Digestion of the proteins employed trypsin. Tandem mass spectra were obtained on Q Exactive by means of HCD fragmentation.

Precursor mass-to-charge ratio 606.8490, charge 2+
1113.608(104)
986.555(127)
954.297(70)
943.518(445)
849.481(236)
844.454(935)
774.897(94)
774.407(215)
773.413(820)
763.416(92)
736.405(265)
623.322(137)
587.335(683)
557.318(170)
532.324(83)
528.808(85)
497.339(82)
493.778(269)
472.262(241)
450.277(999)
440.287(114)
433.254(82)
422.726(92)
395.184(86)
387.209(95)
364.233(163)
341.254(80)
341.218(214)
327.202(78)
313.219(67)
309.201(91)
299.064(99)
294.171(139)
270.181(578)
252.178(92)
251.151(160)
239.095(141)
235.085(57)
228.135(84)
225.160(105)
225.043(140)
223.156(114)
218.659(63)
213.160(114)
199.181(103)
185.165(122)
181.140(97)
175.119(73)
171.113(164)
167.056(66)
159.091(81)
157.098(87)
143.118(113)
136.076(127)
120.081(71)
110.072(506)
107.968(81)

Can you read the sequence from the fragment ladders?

The precursor at m/z 606.8490, charge 2+, has a neutral mass of 1211.683 Da.

y series from the C-terminal end, starting value H2O + H+ (19.018):
y1 181.140: +162.122 = R(+6.02)
y2 252.178: +71.038 = A
y4 450.277: +198.099 = a gap (could be P + T, in either order)
y5 587.335: +137.058 = H
y6 773.413: +186.078 = W
y7 844.454: +71.041 = A
y8 943.518: +99.064 = V
y10 1113.608: +170.090 = a gap (could be A + V, or G + L/I, in either order)
Subtract the last y ion from the whole peptide (MH+): 99.08 = V

The b series is read from the N-terminus and starts from a proton (1.007):
b 157.098: +156.091 = a gap (could be R, or G + V, in either order)
b 270.181: +113.083 = L/I
b 440.287: +170.106 = a gap (could be A + V, or G + L/I, in either order)
b 763.416: +323.129 = a gap (could be H + W, in either order)

Given the precursor mass, the b ion at 157.098 and the y ion at 1113.608 break bonds that are 57.01 apart: G

Sequence with mass gaps: VGLVAWH[198.099 Da]AR[Label:13C(6)]. L = Leu or Ile.

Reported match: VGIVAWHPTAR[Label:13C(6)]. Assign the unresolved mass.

198.099 = PT (calculated 198.100)
Its calculated mass is 1211.687 Da, and the precursor gives 1211.683.

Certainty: firm, 99%
Fragment annotation:
110.072  imm H
143.118  internal-GI-28
157.098  b2
159.091  imm W
171.113  internal-GI
181.140  y1
185.165  internal-IV-28
213.160  internal-IV
252.178  y2
270.181  b3
294.171  y5^2+
341.218  internal-GIVA
387.209  y6^2+
395.184  internal-AWH
422.726  y7^2+
433.254  y4-17
440.287  b5
450.277  y4
472.262  y8^2+
528.808  y9^2+
557.318  y10^2+
587.335  y5
763.416  b7
773.413  y6
844.454  y7
943.518  y8
1113.608  y10